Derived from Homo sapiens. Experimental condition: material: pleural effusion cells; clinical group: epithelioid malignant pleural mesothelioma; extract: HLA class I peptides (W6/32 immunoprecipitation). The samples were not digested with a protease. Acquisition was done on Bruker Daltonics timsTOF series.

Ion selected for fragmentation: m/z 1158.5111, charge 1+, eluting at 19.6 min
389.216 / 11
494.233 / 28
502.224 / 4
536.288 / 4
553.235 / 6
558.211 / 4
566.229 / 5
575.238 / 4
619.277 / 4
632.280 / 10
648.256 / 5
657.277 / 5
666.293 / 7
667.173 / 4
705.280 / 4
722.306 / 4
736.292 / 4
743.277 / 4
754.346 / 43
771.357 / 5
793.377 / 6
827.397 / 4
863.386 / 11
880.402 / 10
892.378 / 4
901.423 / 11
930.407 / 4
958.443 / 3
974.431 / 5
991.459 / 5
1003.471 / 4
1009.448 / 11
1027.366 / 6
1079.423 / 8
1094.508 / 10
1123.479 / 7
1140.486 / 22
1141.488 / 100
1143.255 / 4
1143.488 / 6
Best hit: QEFPYKSEM, 0.99
Formula: C52H75N11O17S; Calculated mass: 1157.5063 Da; Intensity explained: 68%; Bond coverage: 7 of 8; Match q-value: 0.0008; Source protein: Aryl hydrocarbon receptor (AHR, P35869); Residues: 683-691; Order taken from the database: Q1-E2
Assignments: 1141.488 [parent-NH3] | 754.346 [y6] | 494.233 [y4] | 1140.486 [parent-H2O] | 901.423 [y7] | 389.216 [int. PYK] | 863.386 [b7-NH3] | 1009.448 [b8] | 880.402 [b7] | 793.377 [b6] | 648.256 [b5-NH3] | 991.459 [b8-H2O] | 657.277 [y5] | 536.288 [int. FPYK] | 502.224 [b4]